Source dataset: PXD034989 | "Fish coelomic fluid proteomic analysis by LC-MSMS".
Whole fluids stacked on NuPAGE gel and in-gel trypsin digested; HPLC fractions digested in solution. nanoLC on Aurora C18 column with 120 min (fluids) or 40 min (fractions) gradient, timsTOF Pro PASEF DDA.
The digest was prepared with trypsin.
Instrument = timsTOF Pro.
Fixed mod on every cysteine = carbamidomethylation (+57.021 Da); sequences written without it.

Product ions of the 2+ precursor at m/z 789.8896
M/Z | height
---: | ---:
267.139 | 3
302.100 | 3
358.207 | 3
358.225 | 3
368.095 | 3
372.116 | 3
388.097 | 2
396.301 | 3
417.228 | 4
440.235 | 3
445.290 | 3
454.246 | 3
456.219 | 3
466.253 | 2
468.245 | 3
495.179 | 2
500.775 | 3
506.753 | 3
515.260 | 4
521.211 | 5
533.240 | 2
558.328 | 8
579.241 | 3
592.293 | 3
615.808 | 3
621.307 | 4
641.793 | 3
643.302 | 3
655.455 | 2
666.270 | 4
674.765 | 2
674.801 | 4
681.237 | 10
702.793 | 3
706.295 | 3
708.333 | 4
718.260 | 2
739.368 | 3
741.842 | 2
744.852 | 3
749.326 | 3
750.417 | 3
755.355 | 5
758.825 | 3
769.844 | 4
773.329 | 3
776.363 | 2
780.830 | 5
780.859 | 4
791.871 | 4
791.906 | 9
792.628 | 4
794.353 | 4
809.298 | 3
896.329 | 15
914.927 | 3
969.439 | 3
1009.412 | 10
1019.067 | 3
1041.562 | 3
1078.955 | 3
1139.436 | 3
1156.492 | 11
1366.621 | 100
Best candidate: VIPLFLSQCGECR - 0.95
Monoisotopic mass: 1577.7694 Da | Precursor error: -3.0 ppm | Explained intensity: 49% | Bonds covered: 7 of 12 | Neutral mass: 1577.765 Da | Stretches of unproven order: V1-I2, P3-L4, G10-R13
What each peak is: 521.211 y4, 681.237 y5, 809.298 y6, 896.329 y7, 1009.412 y8, 1156.492 y9, 1366.621 y11, 674.801 y11-H2O++, 558.328 internal PLFLS